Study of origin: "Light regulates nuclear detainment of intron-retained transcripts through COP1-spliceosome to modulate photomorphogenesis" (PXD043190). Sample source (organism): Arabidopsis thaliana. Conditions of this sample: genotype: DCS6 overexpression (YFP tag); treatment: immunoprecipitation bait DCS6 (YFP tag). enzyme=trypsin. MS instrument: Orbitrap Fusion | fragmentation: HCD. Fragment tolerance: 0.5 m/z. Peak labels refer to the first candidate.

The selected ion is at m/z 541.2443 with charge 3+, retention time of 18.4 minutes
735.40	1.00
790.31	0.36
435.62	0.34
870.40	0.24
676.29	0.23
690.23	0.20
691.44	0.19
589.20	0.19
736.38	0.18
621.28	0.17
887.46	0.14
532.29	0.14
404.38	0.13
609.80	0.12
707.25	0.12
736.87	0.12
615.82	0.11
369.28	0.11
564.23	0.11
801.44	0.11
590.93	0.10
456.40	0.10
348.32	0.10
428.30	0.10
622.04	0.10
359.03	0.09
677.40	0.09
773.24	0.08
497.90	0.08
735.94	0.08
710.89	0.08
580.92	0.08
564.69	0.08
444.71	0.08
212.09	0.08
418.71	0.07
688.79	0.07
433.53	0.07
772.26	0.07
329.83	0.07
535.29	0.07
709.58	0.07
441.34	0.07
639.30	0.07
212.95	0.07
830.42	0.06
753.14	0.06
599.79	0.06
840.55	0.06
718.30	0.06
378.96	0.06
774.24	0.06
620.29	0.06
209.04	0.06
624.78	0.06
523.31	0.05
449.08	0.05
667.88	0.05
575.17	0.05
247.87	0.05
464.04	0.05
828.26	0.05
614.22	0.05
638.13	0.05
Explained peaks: y3 +QEK 404.38, y4 +Q 532.29, y5 +G 589.20, y6 +S 676.29, y7 +N 790.31, y8 +P 887.46, b4 564.23, b5 +G 621.28, b6 +N 735.40, b11^2 609.80, b6-NH3 718.30, y6 M+1 677.40
Proposed sequence: DRYEGNPNSGQQEK
Match probability: 0.99
Mods: none
Elemental formula: C65H100N22O27
Monoisotopic mass: 1620.7128 Da
Cleavages seen: 8 of 13
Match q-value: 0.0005
Precursor neutral mass: 1620.711 Da